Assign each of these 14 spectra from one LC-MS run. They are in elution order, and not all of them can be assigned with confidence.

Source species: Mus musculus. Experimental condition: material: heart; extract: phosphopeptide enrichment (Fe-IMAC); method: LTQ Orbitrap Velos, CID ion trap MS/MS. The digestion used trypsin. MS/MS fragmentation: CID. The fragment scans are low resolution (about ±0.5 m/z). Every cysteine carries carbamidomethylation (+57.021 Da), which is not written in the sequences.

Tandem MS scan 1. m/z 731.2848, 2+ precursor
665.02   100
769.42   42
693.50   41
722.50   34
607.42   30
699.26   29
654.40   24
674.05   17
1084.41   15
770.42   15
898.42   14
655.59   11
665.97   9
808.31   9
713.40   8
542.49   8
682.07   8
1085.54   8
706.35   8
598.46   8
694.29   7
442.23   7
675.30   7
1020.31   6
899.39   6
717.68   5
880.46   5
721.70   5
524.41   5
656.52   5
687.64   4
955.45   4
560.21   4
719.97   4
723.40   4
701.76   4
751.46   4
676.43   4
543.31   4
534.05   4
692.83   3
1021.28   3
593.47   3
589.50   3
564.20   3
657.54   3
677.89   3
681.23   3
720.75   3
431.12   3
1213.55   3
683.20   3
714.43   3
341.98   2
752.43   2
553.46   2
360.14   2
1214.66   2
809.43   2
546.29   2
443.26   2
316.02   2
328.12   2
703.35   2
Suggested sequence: (+27.99)-KREPDDEGEEDD 85%
Intensity explained: 67%; Species: Mus musculus; Neutral mass: 1460.555 Da; Order not shown by the fragments: K1-E3, P4-D5
Labelled peaks: 360.14 = y3-H2O+; 442.23 = b3+; 443.26 = b3+ isotope; 546.29 = y5-H2O+; 564.20 = y5+; 607.42 = b10++; 654.40 = b5+; 655.59 = b5+ isotope; 665.02 = b11++; 675.30 = y6-H2O+; 693.50 = y6+; 722.50 = prec-H2O++; 751.46 = b6-H2O+; 769.42 = b6+; 770.42 = b6+ isotope; 808.31 = y7+; 809.43 = y7+ isotope; 880.46 = b7-H2O+; 898.42 = b7+; 899.39 = b7+ isotope; 955.45 = b8+; 1020.31 = y9+; 1021.28 = y9+ isotope; 1084.41 = b9+; 1085.54 = b9+ isotope; 1213.55 = b10+; 1214.66 = b10+ isotope

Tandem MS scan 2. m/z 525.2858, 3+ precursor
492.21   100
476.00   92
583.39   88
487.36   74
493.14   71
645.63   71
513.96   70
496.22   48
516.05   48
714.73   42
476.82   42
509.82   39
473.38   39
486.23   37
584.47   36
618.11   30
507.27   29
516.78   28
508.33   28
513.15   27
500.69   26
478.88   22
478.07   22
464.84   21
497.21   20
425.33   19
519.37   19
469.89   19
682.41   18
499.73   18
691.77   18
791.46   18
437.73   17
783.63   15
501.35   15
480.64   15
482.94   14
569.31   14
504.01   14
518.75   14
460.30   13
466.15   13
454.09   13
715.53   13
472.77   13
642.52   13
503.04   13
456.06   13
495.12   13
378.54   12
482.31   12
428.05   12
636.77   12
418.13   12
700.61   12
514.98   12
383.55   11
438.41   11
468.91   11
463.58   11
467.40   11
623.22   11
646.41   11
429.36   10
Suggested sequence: (+27.99)-KKGSSFQTVSALHR 80%
Neutral mass: 1572.836 Da
Labelled peaks: 425.33 = y3+; 429.36 = b4+; 473.38 = y13+++; 496.22 = y4+ or b9++; 583.39 = y5+; 584.47 = y5+ isotope; 645.63 = y12++; 682.41 = y6+; 700.61 = b13++ or y13-H2O++; 791.46 = b7+

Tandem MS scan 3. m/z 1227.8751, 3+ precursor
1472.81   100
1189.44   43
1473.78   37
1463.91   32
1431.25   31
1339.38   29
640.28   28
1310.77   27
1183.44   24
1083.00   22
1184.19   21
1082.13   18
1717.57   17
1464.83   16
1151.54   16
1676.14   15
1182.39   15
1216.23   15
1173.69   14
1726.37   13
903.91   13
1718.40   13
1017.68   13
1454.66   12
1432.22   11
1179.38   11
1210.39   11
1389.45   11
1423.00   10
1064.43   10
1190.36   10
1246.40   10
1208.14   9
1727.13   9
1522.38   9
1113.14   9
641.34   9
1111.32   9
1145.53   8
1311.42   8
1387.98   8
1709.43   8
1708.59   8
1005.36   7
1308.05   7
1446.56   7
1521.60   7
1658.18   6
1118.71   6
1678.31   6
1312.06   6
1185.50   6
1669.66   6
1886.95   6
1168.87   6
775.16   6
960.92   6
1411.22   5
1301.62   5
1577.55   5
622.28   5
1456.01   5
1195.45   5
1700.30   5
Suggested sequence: AQINHNIAMQNGRVDGSNLEGGSQQGPST(+79.97)PPNTPD 75%; or AQINHNIAMQNGRVDGSNLEGGSQQGPS(+79.97)TPPNTPD 15%
The peaks do not settle the modification site.
Species: Mus musculus; Neutral mass: 3680.603 Da
Labelled peaks (top candidate): 622.28 = y6-H2O+; 640.28 = y6+; 641.34 = y6+ isotope; 903.91 = b17++; 960.92 = b18++; 1005.36 = y9+; 1017.68 = b19++; 1082.13 = b20++; 1118.71 = b33-H3PO4+++; 1173.69 = b23-H2O++; 1182.39 = b23++; 1246.40 = b24++; 1310.77 = b25++; 1339.38 = b26++; 1387.98 = b27++; 1431.25 = b28++; 1446.56 = y28++; 1472.81 = b29-H3PO4++; 1676.14 = b32++ or y32-H2O++; 1726.37 = b33++

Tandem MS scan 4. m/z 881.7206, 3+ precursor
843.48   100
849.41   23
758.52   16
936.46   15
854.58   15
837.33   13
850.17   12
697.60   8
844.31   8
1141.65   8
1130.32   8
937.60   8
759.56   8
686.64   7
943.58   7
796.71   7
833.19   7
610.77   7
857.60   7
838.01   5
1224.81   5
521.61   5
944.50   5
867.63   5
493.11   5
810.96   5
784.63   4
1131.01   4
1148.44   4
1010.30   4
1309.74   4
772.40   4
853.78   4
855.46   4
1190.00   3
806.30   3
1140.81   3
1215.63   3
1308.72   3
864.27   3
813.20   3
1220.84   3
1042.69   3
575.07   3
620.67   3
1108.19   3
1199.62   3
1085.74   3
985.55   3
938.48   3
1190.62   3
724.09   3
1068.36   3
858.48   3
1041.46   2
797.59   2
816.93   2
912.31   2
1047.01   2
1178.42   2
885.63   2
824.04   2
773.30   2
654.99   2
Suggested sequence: VERPYSGFPDASS(+79.97)EGPEPTQGEAR 50%; or VERPYSGFPDAS(+79.97)SEGPEPTQGEAR 50%
The peaks do not settle the modification site.
Species: Mus musculus; Neutral mass: 2642.140 Da
Labelled peaks (top candidate): 758.52 = y7+; 759.56 = y7+ isotope; 849.41 = prec-H3PO4+++; 854.58 = y16++; 936.46 = b8+; 937.60 = b8+ isotope; 1041.46 = y10+; 1130.32 = y21++; 1148.44 = b10+

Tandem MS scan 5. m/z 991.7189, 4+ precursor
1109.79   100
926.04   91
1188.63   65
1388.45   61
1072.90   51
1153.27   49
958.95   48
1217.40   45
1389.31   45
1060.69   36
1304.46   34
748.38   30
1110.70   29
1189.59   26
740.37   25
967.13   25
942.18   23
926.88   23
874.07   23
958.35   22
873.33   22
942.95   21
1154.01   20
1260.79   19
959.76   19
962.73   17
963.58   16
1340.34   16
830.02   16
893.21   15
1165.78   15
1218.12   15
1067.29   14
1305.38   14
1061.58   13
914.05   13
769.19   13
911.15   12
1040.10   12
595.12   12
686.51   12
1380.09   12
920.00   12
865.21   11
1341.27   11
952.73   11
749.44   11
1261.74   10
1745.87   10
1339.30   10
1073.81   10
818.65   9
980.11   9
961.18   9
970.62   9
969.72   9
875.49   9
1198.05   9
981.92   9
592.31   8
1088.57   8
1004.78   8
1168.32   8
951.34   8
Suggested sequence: KSSSTQEPSQQPASSGASPLSASEGPES(+79.97)PGSSRPSVAGLR isolated at M+1 30%; or KSSSTQEPSQQPASSGASPLSAS(+79.97)EGPESPGSSRPSVAGLR isolated at M+1 15%; or KSSSTQEPSQQPASSGASPLS(+79.97)ASEGPESPGSSRPSVAGLR isolated at M+1 10%
The peaks do not settle the modification site.
Neutral mass: 3962.846 Da (M+1 peak)
Labelled peaks (top candidate): 595.12 = b11++; 748.38 = b7+; 749.44 = b7+ isotope; 830.02 = b17++; 926.04 = y29+++; 961.18 = y19++; 967.13 = prec-H3PO4++++; 969.72 = b20-H2O++; 1004.78 = y20++; 1060.69 = b10+ or y22-H3PO4++; 1072.90 = y33+++; 1109.79 = y22++; 1153.27 = y23++; 1165.78 = b24++ or y12-H2O+; 1168.32 = y25-H3PO4++; 1188.63 = b11+ or y24++; 1217.40 = y25++; 1260.79 = y26++; 1304.46 = y27++; 1388.45 = y29++; 1745.87 = b18+

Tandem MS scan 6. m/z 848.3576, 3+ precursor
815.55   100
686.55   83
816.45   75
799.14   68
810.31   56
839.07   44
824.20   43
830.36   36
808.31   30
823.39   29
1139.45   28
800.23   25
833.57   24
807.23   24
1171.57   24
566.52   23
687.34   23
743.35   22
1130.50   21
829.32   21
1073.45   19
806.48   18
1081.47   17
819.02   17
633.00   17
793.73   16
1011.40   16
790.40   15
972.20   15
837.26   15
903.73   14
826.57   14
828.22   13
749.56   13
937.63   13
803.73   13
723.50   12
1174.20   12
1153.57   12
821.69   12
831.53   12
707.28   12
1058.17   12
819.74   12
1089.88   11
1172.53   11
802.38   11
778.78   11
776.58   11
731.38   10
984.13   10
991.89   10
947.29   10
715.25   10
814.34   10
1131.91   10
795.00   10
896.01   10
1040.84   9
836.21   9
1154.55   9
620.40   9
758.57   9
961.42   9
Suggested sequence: unknown
Neutral mass: 2542.051 Da

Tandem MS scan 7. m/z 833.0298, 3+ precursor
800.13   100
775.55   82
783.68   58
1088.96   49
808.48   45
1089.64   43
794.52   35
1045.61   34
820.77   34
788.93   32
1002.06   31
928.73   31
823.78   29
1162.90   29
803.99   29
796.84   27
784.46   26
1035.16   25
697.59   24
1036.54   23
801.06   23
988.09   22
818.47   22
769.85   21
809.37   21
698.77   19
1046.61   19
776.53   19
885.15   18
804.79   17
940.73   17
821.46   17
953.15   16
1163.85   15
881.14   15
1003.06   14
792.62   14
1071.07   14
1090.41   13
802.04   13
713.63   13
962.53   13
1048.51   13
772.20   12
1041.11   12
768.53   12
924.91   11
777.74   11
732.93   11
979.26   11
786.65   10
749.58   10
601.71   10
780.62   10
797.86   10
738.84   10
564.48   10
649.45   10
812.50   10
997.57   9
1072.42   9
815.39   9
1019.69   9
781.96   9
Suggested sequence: ATFSSM(+15.99)SGLDSVSDSGEGRGS(+79.97)PLR isolated at M+1 70%
Neutral mass: 2496.068 Da (M+1 peak)
Labelled peaks: 649.45 = y12++; 775.55 = y22+++; 885.15 = y17++; 928.73 = y18++; 997.57 = y10-H3PO4+; 1002.06 = y19++; 1045.61 = y20++; 1088.96 = y21++

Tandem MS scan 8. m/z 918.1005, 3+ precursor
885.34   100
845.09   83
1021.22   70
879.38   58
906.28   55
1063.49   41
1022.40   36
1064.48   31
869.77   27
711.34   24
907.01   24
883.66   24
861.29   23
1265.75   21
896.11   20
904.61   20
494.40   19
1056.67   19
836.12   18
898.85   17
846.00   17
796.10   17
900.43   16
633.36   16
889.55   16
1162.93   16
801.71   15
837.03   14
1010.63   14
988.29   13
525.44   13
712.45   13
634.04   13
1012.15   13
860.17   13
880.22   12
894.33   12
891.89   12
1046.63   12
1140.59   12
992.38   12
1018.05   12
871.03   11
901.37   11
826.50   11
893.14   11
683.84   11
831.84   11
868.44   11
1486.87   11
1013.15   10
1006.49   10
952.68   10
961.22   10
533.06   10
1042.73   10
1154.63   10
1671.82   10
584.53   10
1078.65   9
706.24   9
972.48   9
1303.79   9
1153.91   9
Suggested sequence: LGEQGPEPGPTPPQTPT(+79.97)PPST(+79.97)PPLAK isolated at M+1 70%; or LGEQGPEPGPTPPQTPT(+79.97)PPS(+79.97)TPPLAK isolated at M+1 10%; or LGEQGPEPGPTPPQT(+79.97)PTPPST(+79.97)PPLAK isolated at M+1 5%
The peaks do not settle the modification site.
Species: Mus musculus; Neutral mass: 2751.280 Da (M+1 peak)
Labelled peaks (top candidate): 494.40 = y9++; 525.44 = y5+; 633.36 = y11++; 683.84 = y12++; 706.24 = y6+; 711.34 = b7+; 712.45 = b7+ isotope; 796.10 = y15-H3PO4++ or y14++; 845.09 = y15++; 885.34 = prec-H3PO4+++; 889.55 = y9-H3PO4+; 972.48 = y18++; 1021.22 = y19++; 1063.49 = b11+; 1064.48 = b11+ isotope; 1162.93 = y22++ or b22++; 1265.75 = y11+; 1486.87 = b15+

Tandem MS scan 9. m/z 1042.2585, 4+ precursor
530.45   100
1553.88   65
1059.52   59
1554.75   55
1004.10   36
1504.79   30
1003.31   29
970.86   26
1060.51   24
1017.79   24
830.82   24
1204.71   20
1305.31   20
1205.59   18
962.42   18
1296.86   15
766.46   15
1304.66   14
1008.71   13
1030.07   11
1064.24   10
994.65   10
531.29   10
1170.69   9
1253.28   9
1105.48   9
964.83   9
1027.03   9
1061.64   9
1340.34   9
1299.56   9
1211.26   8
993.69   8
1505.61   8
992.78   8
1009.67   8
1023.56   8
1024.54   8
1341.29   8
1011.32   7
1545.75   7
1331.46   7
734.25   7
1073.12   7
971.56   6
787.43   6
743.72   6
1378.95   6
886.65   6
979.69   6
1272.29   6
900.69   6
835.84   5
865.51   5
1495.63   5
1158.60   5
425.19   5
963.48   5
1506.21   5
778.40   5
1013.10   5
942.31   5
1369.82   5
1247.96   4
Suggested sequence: RPHHSQPASACGSLSPASQTS(+79.97)PPSPPPPLVPPVPEDLHR isolated at M+1 50%; or RPHHSQPASACGSLSPASQTSPPS(+79.97)PPPPLVPPVPEDLHR isolated at M+1 15%; or RPHHSQPASACGSLSPAS(+79.97)QTSPPSPPPPLVPPVPEDLHR isolated at M+1 10%; or RPHHSQPASACGSLSPASQT(+79.97)SPPSPPPPLVPPVPEDLHR isolated at M+1 5%
The peaks do not settle the modification site.
Neutral mass: 4165.005 Da (M+1 peak)
Labelled peaks (top candidate): 425.19 = y3+; 530.45 = y9++; 743.72 = b14++; 766.46 = y6+; 787.43 = b15++; 865.51 = y7+; 962.42 = y8+; 963.48 = y8+ isotope; 1003.31 = b29+++; 1017.79 = prec-H3PO4++++; 1059.52 = y9+; 1060.51 = y9+ isotope; 1064.24 = b21-H3PO4++; 1105.48 = y20++; 1158.60 = y10+; 1204.71 = b24-H3PO4++; 1296.86 = y24++; 1304.66 = y37+++ or y38-H3PO4+++; 1340.34 = y25++; 1553.88 = b30++

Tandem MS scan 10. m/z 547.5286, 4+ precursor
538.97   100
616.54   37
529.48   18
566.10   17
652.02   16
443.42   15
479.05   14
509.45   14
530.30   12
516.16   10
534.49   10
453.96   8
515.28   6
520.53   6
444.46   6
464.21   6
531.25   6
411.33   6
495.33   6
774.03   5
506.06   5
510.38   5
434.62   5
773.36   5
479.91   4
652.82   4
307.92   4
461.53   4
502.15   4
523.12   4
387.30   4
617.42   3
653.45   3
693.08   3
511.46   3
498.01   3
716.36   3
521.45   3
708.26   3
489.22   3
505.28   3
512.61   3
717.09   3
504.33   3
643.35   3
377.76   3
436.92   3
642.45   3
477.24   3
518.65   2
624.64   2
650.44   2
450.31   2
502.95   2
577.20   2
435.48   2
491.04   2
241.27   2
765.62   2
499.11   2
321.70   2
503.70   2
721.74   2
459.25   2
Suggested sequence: (+27.99)-HHLIINEATLEDAGHYAVR 85%
Intensity explained: 32%; Species: Mus musculus; Neutral mass: 2186.085 Da; Order not shown by the fragments: H1-I5, N6-E7, E11-R19
Labelled peaks: 443.42 = b7++; 479.05 = b8++; 509.45 = y9++; 516.16 = y14+++; 529.48 = b9++ or b4+; 566.10 = y10++; 616.54 = y11++; 642.45 = b5+; 652.02 = y12++

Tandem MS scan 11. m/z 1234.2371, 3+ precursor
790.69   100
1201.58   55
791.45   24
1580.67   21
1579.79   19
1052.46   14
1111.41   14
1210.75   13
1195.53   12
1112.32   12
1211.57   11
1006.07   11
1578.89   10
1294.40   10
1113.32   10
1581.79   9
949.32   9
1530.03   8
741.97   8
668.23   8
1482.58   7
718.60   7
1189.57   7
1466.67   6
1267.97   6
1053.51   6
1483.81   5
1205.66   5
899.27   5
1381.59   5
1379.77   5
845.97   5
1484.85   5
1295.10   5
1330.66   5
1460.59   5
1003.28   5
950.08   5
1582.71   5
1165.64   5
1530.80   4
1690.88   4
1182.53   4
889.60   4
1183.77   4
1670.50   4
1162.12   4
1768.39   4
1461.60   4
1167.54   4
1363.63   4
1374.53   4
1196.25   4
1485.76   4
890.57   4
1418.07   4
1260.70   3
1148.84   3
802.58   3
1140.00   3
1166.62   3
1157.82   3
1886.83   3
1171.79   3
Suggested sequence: SPSANSPQSSAVS(+79.97)PTPDITSEPPGYIYSSN(+0.98)FHAVK 60%; or SPSANSPQSSAVS(+79.97)PTPDITSEPPGYIYSSNFHAVK isolated at M+1 25%
A deamidated peptide is hard to tell from a heavier isotope of the unmodified one.
Species: Mus musculus; Neutral mass: 3699.689 Da
Labelled peaks (top candidate): 741.97 = y20+++; 790.69 = y14++; 845.97 = b17++; 949.32 = y17++ or y26+++; 1006.07 = y18++; 1182.53 = b13-H3PO4+; 1201.58 = prec-H3PO4+++; 1294.40 = y23++; 1330.66 = y25-H3PO4++; 1379.77 = y25++; 1460.59 = b15-H2O+; 1580.67 = y14+; 1581.79 = y14+ isotope; 1690.88 = b17+; 1886.83 = b19-H2O+

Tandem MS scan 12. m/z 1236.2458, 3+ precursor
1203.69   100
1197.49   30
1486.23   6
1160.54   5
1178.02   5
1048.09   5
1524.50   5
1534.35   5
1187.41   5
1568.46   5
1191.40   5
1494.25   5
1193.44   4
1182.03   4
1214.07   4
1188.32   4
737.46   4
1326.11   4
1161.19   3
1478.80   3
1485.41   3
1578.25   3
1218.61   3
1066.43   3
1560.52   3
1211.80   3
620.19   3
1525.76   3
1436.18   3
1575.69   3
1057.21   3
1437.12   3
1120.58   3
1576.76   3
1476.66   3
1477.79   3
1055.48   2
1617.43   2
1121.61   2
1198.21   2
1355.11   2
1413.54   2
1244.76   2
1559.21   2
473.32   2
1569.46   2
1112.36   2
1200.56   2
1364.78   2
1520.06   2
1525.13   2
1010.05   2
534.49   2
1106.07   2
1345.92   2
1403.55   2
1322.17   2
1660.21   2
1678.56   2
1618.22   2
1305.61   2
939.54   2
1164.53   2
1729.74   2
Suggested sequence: KTASAYDYGYSHGLTDSSLLLEDYSSKLS(+79.97)PQTK isolated at M+1 50%; or KTASAYDYGYSHGLTDSSLLLEDYSS(+79.97)KLSPQTK isolated at M+1 20%; or KTASAYDYGYSHGLTDSSLLLEDYS(+79.97)SKLSPQTK isolated at M+1 15%
The peaks do not settle the modification site.
Species: Mus musculus; Neutral mass: 3705.716 Da (M+1 peak)
Labelled peaks (top candidate): 473.32 = y4+; 737.46 = b7+; 1055.48 = y9+; 1200.56 = y10-H2O+; 1203.69 = prec-H3PO4+++; 1218.61 = y10+; 1364.78 = y12-H3PO4+; 1436.18 = y26-H3PO4++; 1485.41 = y26++; 1568.46 = b29-H3PO4++; 1575.69 = y13+; 1576.76 = y13+ isotope

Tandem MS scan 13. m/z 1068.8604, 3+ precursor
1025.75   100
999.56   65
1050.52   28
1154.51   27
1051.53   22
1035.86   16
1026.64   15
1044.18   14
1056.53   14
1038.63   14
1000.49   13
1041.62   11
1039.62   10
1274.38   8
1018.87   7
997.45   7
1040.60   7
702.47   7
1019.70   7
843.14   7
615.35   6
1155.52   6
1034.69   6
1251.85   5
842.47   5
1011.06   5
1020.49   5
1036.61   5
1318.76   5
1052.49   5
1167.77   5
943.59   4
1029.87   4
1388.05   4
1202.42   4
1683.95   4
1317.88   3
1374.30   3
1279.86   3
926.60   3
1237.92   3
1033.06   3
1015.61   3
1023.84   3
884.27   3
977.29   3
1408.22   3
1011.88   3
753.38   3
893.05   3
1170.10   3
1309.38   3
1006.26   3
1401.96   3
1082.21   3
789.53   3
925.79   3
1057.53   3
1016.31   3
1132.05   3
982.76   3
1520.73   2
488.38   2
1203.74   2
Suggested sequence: RVSSSS(+79.97)ELDLPPGDPCEAGLLQLDVSLLR isolated at M+1 25%; or RVSSS(+79.97)SELDLPPGDPCEAGLLQLDVSLLR isolated at M+1 25%; or RVSS(+79.97)SSELDLPPGDPCEAGLLQLDVSLLR isolated at M+1 20%; or RVS(+79.97)SSSELDLPPGDPCEAGLLQLDVSLLR isolated at M+1 20%
The peaks do not settle the modification site.
Species: Mus musculus; Neutral mass: 3203.559 Da (M+1 peak)
Labelled peaks (top candidate): 488.38 = y4+; 702.47 = y6+; 842.47 = y15++; 977.29 = y18++; 1025.75 = y19++ or b20-H3PO4++; 1035.86 = prec-H3PO4+++; 1038.63 = y9-H2O+; 1039.62 = y9-H2O+ isotope; 1041.62 = b9+; 1056.53 = b10-H3PO4+ or y9+; 1154.51 = b10+; 1155.52 = b10+ isotope; 1279.86 = y12-H2O+; 1520.73 = b14+; 1683.95 = y15+

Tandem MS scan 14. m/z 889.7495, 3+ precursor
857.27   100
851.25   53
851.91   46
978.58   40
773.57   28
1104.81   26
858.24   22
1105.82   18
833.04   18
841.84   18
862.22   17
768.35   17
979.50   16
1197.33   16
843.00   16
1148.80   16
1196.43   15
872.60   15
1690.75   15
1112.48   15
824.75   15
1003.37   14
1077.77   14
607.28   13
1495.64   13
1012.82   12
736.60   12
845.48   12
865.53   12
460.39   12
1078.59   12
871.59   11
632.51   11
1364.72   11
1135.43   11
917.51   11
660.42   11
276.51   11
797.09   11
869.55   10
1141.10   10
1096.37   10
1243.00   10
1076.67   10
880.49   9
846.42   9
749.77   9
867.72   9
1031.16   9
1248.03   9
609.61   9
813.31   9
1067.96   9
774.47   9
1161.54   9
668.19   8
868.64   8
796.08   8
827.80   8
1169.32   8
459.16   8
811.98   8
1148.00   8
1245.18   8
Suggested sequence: S(+79.97)YGAGELLDFSLADAVNQEFLATR 85%; or SYGAGELLDFS(+79.97)LADAVNQEFLATR 10%
The peaks do not settle the modification site.
Intensity explained: 50%; Species: Mus musculus; Neutral mass: 2666.227 Da; Order not shown by the fragments: S1-Y2, G3-A4, E6-L8, S11-L12, N17-Q18, L21-A22, T23-R24
Labelled peaks (top candidate): 276.51 = y2+; 459.16 = b4+; 460.39 = y4+; 607.28 = y5+; 632.51 = y11++; 660.42 = b7-H3PO4+; 668.19 = y12++; 736.60 = y6+; 768.35 = y14++; 773.57 = b8-H3PO4+; 774.47 = b8-H3PO4+ isotope; 796.08 = b15++; 841.84 = y15++; 845.48 = b16++; 857.27 = prec-H3PO4+++; 871.59 = b8+; 917.51 = b18-H3PO4++; 978.58 = y8+; 979.50 = y8+ isotope; 1003.37 = y18-H2O++; 1031.16 = b19++; 1076.67 = y19++; 1077.77 = y9+; 1078.59 = y9+ isotope; 1104.81 = b20++; 1112.48 = b21-H3PO4++; 1148.00 = b22-H3PO4++; 1148.80 = y10+; 1169.32 = y22++